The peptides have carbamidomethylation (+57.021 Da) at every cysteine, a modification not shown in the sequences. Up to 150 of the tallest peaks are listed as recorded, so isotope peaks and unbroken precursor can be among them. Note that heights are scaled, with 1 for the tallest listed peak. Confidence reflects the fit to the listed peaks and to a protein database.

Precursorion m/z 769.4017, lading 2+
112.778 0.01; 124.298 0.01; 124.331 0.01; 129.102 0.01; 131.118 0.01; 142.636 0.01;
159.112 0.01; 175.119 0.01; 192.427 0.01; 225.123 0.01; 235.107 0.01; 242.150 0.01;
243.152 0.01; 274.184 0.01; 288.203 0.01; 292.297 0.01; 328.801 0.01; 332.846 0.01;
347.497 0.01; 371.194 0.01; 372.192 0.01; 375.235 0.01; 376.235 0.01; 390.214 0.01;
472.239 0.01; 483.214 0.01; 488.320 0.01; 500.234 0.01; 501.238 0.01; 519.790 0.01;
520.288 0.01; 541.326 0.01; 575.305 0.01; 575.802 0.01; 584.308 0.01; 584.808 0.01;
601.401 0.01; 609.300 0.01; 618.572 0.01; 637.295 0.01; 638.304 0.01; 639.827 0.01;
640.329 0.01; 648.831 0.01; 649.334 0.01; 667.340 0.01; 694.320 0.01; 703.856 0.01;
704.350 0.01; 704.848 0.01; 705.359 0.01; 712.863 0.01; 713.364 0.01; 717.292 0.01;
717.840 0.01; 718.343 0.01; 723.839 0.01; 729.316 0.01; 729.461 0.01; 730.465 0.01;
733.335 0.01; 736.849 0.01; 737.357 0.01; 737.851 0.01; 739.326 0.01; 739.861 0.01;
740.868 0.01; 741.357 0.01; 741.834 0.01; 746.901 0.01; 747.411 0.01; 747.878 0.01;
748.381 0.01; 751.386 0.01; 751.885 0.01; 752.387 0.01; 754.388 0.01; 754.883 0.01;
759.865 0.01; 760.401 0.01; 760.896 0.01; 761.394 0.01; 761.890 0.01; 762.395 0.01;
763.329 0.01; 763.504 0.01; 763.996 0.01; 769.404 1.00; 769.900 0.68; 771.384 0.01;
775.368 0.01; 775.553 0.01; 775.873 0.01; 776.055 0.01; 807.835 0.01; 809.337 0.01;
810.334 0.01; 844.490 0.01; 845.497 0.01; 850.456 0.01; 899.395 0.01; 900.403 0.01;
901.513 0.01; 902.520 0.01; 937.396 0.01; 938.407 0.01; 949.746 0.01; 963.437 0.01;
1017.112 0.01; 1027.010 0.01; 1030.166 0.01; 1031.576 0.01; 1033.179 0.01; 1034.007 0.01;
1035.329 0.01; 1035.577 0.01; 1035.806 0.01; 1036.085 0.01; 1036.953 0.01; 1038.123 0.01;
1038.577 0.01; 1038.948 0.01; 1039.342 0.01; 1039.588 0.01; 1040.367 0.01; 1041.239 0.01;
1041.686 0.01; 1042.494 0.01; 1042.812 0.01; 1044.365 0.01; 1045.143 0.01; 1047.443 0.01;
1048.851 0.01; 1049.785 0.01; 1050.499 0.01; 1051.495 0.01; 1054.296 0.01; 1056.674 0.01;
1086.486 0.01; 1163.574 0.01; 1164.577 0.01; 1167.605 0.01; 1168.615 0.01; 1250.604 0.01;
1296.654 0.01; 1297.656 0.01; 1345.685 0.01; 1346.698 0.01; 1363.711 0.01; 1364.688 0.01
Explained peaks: 175.119 [y1]; 288.203 [y2]; 375.235 [y3]; 488.320 [y4]; 601.401 [y5]; 729.461 [y6]; 844.490 [y7]; 901.513 [y8]; 1038.577 [y9]; 519.790 [y9^2+]; 1167.605 [y10]; 584.308 [y10^2+]; 1296.654 [y11]; 648.831 [y11^2+]; 712.863 [y12^2+]; 242.150 [b2]; 371.194 [b3]; 500.234 [b4]; 637.295 [b5]; 694.320 [b6]; 809.337 [b7]; 937.396 [b8]; 1050.499 [b9]; 1163.574 [b10]; 1250.604 [b11]; 575.305 [y10-18^2+]; 639.827 [y11-18^2+]; 703.856 [y12-18^2+]; 704.350 [y12-17^2+]; 225.123 [b2-17]; 483.214 [b4-17]; 1345.685 [b12-18]; 472.239 [a4]; 609.300 [a5]; 760.401 [precursor-18^2+]; 769.404 [precursor^2+]; 243.152 [b2 isotope]; 376.235 [y3 isotope]; 501.238 [b4 isotope]; 520.288 [y9^2+ isotope]; 575.802 [y10-18^2+ isotope]; 584.808 [y10^2+ isotope]; 638.304 [b5 isotope]; 640.329 [y11-18^2+ isotope]; 649.334 [y11^2+ isotope]; 704.848 [y12-17^2+ isotope]; 713.364 [y12^2+ isotope]; 730.465 [y6 isotope]; 760.896 [precursor-18^2+ isotope]; 761.394 [precursor-18^2+ 2nd isotope]; 761.890 [precursor-18^2+ 3rd isotope]; 769.900 [precursor^2+ isotope]; 810.334 [b7 isotope]; 845.497 [y7 isotope]; 902.520 [y8 isotope]; 938.407 [b8 isotope]; 1039.588 [y9 isotope]; 1051.495 [b9 isotope]; 1164.577 [b10 isotope]; 1168.615 [y10 isotope]; 1297.656 [y11 isotope]; 1346.698 [b12-18 isotope]
Interpretation: LQEEHGDQLLSIR
Posterior probability: 0.99
Other possibilities: none
PTMs: none
Molecular formula: C65H108N20O23
Monoisotopic mass: 1536.7896 Da
Backbone bonds with an ion: 12 of 12

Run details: Recorded for this sample: run type: standard. Fragmentation used: HCD. These are synthetic peptides, not a digest.